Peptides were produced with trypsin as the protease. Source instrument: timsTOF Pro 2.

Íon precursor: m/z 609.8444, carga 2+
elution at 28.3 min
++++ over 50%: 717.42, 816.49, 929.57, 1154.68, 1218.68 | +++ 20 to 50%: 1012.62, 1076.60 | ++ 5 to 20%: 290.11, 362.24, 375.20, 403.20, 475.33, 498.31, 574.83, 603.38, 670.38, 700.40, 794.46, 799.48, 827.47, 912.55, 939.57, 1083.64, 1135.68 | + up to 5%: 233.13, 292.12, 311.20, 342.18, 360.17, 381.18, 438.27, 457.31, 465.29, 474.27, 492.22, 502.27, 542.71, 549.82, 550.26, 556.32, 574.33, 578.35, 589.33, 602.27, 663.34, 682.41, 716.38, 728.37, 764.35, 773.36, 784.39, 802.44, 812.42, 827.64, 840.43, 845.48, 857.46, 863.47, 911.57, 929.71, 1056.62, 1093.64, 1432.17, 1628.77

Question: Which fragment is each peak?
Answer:
- 362.24: y3 +SKK
- 475.33: y4 +L
- 603.38: y5 +Q
- 717.42: y6 +N
- 816.49: y7 +V
- 929.57: y8 +I
- 465.29: y8 2+
- 1076.60: y9 +M[Oxidation]
- 574.33: y10 2+ +A
- 290.11: b3 +AAM[Oxidation]
- 403.20: b4 +I
- 502.27: b5 +V
- 857.46: b8 +NQL
- 457.31: y4-H2O
- 700.40: y6-NH3
- 799.48: y7-NH3
- 911.57: y8-H2O
- 912.55: y8-NH3
- 1012.62: y9-CH4SO
- 1083.64: y10-CH4SO
- 438.27: b5-CH4SO
- 840.43: b8-NH3
- 375.20: a4
- 474.27: a5
- 1218.68: precursor

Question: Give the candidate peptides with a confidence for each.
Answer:
1. AAM[Oxidation]IVNQLSKK | 99%

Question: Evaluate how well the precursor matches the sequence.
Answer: The calculated m/z comes out at 609.8474, for an error of -4.9 ppm.

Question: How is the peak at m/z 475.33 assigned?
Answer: The m/z 475.33 peak is y4, meaning the last 4 residues (LSKK), charge 1+.